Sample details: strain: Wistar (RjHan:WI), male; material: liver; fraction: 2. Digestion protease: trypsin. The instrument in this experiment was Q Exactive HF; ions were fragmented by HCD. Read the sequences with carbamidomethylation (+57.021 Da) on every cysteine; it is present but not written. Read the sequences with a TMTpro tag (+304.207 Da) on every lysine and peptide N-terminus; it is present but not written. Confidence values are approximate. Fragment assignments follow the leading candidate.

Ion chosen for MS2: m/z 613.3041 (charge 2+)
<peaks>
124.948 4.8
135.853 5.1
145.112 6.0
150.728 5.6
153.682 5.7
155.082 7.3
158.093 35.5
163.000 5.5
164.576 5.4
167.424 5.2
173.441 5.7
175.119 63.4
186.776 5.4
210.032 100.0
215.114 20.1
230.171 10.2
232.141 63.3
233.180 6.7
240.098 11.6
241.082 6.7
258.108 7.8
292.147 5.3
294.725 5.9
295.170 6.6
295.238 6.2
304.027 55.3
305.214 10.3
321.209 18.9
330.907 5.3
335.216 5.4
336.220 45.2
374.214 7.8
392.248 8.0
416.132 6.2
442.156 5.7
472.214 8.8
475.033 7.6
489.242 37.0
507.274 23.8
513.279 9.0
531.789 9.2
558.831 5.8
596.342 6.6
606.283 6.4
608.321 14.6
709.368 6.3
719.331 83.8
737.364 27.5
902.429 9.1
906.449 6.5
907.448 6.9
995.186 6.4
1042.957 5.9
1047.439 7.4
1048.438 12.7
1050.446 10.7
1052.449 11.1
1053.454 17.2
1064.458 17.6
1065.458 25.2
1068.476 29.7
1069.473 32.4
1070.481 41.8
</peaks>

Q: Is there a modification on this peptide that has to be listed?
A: No, there is none to report.

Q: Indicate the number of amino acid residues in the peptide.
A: A total of 8 residues.

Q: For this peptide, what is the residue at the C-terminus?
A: Arginine, i.e. R.

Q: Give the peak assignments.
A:
y1: 175.119
y2: 232.141
y4: 489.242
y6: 719.331
b1: 392.248
b2: 507.274
b3: 608.321
b4: 737.364
y1-NH3: 158.093
y2-NH3: 215.114
y4-NH3: 472.214
a4: 709.368
intact tag: 305.214

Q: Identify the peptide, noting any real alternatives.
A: SDTEQEGR (confidence 0.99)

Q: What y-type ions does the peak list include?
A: y1, y2, y4 and y6.